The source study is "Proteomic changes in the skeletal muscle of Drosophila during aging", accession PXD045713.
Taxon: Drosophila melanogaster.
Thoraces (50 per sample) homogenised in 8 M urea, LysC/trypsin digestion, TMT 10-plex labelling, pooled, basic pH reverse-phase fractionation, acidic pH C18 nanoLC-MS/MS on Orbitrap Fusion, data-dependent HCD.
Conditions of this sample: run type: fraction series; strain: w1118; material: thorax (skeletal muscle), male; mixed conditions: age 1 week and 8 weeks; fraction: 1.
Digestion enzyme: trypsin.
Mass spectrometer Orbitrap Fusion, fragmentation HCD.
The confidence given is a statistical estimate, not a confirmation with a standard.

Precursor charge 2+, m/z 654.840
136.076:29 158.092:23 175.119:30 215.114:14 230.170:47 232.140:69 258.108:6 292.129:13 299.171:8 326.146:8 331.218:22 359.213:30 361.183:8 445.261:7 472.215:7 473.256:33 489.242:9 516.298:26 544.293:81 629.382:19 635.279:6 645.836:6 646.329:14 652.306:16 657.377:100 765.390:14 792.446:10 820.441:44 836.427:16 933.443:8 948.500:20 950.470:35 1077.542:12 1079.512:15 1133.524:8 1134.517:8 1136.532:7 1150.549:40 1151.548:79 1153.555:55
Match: (tmt)-ENALYQEGR (very high, 99%)
PTMs: a TMT 6/10/11-plex tag on the N-terminus | Formula: C53[13C]4H90N15[15N]O19 | Calculated mass: 1307.6673 Da | Explained intensity: 78% | Bond coverage: 8 of 8 | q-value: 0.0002 | Observed mass: 1307.665 Da | Stretches of unproven order: none
Fragment assignments: immonium Y = 136.076, y1-NH3 = 158.092, y1 = 175.119, y2-NH3 = 215.114, intact tag = 230.170, y2 = 232.140, QE internal = 258.108, YQ internal = 292.129, NAL internal = 299.171, a1 = 331.218, b1 = 359.213, y3 = 361.183, a2 = 445.261, y4-NH3 = 472.215, b2 = 473.256, y4 = 489.242, a3 = 516.298, b3 = 544.293, a4 = 629.382, y5-NH3 = 635.279, parent-H2O++ = 645.836, parent-NH3++ = 646.329, y5 = 652.306, b4 = 657.377, y6 = 765.390, a5 = 792.446, b5 = 820.441, y7 = 836.427, y8-NH3 = 933.443, b6 = 948.500, y8 = 950.470, b7 = 1077.542